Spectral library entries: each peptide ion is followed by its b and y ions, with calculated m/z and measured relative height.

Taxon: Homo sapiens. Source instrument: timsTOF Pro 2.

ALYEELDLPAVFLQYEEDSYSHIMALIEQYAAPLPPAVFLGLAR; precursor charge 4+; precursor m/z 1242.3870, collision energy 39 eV
246.156	489	y2
477.234	204	b4
520.816	958	y10^2
577.358	856	y11^2
606.277	204	b5
625.885	999	y12^2
661.403	958	y13^2
719.361	754	b6
778.453	571	y15^2
947.472	224	b8
1040.625	510	y10
1115.562	897	b10
1214.630	285	b11
1250.762	204	y12
1321.799	449	y13

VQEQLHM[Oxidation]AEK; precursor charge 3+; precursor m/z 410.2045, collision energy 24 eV
316.147	962	y5^2
357.177	389	b3
494.228	500	y4
631.287	389	y5
744.371	222	y6
872.429	999	y7

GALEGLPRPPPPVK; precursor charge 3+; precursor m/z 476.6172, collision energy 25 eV
242.150	714	b3
440.287	404	y4
444.277	701	y8^2
500.819	440	y9^2
529.329	868	y10^2
537.340	523	y5
593.851	999	y11^2
634.392	309	y6
650.393	333	y12^2

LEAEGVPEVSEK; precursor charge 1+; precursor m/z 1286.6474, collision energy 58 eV
363.187	257	y3
443.214	160	b4
462.256	326	y4
500.235	333	b5
591.298	208	y5
599.304	368	b6
688.351	999	y6
696.356	243	b7
787.420	160	y7
825.399	291	b8
844.441	160	y8
924.467	361	b9
973.484	173	y9
1011.499	243	b10
1044.521	69	y10
1140.542	76	b11

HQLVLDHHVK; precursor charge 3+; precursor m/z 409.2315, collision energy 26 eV
266.125	105	b2
379.209	967	b3
383.240	452	y3
422.227	273	b7^2
424.243	589	y7^2
478.277	568	b4
490.757	410	b8^2
520.299	999	y4
591.361	252	b5
635.326	925	y5
706.388	410	b6
748.410	400	y6
843.447	400	b7